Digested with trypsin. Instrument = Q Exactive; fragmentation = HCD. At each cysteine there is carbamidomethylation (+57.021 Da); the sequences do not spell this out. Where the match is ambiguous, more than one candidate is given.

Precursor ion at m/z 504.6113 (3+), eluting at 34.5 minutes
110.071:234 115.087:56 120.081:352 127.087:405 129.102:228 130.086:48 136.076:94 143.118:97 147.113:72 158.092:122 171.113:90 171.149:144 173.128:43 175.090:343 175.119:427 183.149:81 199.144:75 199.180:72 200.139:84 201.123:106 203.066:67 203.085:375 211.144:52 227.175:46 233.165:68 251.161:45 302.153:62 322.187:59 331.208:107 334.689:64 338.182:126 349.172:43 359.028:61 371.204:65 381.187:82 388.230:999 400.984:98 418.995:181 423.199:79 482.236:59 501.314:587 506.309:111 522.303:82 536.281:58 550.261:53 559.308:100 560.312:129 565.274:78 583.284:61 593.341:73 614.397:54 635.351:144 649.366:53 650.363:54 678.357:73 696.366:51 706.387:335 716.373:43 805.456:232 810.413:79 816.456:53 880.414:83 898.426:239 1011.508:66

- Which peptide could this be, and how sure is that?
  GSVHTTISDILGGVR
Conf.: near certain
Runners-up: none

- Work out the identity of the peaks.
  imm(H) 110.071, y1-NH3 158.092, y1 175.119, y5^2 251.161, y3 331.208, internal-VHT 338.182, y4-NH3 371.204, b4 381.187, y4 388.230, b5 482.236, y5 501.314, b6-H2O 565.274, b6 583.284, y6 614.397, b7-H2O 678.357, b7 696.366, y8 816.456, b9-H2O 880.414, b9 898.426, b10 1011.508
Likely also present: AMVAEFLAR, charge 2, m/z 504.27; its peaks: b2 203.085, b3 302.153, y4 506.309, y5 635.351, y6 706.387, y7 805.456